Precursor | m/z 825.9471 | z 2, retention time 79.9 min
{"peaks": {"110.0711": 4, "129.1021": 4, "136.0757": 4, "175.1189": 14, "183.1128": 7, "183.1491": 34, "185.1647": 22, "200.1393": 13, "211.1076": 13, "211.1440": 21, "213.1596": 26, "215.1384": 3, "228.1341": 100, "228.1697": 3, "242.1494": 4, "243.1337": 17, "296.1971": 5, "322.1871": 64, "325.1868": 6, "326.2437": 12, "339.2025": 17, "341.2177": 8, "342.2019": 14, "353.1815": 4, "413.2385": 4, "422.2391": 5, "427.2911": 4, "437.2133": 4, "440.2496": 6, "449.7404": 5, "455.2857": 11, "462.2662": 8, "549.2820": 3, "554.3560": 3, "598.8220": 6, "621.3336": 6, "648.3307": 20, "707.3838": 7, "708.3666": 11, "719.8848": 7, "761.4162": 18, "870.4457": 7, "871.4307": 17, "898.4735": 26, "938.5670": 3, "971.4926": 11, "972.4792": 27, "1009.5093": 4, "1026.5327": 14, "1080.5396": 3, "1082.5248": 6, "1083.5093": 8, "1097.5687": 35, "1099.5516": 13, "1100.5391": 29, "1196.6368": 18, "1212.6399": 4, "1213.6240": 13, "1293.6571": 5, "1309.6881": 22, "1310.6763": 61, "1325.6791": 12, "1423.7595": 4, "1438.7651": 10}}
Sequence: INLPIQTYSALN(deam)FR, 99%
Mods: deamidation on N12 | Formula: C76H119N19O22 | Neutral mass: 1649.880 Da | Residues the ladder does not order: I1-N2, A10-L11
Fragment ions: [(136.0757, "imm. Y"), (175.1189, "y1"), (183.1491, "LP-CO internal"), (200.1393, "a2"), (211.1076, "b2-NH3"), (211.1440, "LP internal"), (228.1341, "b2"), (242.1494, "IQ internal"), (322.1871, "y2"), (325.1868, "NLP internal"), (339.2025, "PIQ internal"), (341.2177, "b3"), (437.2133, "y3"), (440.2496, "PIQT internal"), (621.3336, "y5"), (708.3666, "y6"), (871.4307, "y7"), (972.4792, "y8"), (1082.5248, "y9-H2O"), (1083.5093, "y9-NH3"), (1100.5391, "y9"), (1213.6240, "y10"), (1293.6571, "y11-NH3"), (1310.6763, "y11"), (1423.7595, "y12")]

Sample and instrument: The biological source of the sample is Homo sapiens. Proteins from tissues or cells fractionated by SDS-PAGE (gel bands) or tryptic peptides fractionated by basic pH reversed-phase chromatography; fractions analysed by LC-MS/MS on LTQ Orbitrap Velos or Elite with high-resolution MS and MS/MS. Experimental condition: clinical group: histologically normal; time: adult; material: heart; extract: SDS-PAGE gel protein fractionation; method: gel fractionation, LTQ Orbitrap Elite; fraction: 13. The proteins had been digested by trypsin. Tandem mass spectra were obtained by HCD.